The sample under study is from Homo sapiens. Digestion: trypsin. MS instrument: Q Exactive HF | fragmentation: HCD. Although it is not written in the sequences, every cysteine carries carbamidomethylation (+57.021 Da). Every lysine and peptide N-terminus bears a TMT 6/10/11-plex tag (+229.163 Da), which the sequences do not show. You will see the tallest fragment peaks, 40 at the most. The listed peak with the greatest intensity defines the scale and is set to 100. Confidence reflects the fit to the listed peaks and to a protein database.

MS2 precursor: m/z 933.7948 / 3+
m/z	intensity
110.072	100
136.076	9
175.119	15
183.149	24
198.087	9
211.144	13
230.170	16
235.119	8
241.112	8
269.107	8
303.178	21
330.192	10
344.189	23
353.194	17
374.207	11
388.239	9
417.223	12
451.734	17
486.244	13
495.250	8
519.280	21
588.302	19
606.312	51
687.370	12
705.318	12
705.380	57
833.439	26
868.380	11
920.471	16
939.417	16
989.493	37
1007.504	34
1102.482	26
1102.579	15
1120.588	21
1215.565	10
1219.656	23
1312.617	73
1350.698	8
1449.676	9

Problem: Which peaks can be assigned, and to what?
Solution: 175.119 y1 | 303.178 y2 | 705.318 y6 | 868.380 y7 | 939.417 y8 | 1102.482 y9 | 1215.565 y10 | 1312.617 y11 | 1449.676 y12 | 388.239 b2 | 519.280 b3 | 606.312 b4 | 705.380 b5 | 833.439 b6 | 920.471 b7 | 1007.504 b8 | 1120.588 b9 | 1219.656 b10 | 1350.698 b11 | 588.302 b4-H2O | 687.370 b5-H2O | 989.493 b8-H2O | 1102.579 b9-H2O | 183.149 int(PI-CO) | 211.144 int(PI) | 235.119 int(HP) | 241.112 int(MH-CO) | 269.107 int(MH) | 374.207 int(PIY) | 110.072 H immonium | 136.076 Y immonium | 230.170 cleaved tag

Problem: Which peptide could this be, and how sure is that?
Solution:
* SAMSVQSSLVMHPIYAYGSEEQR: 0.99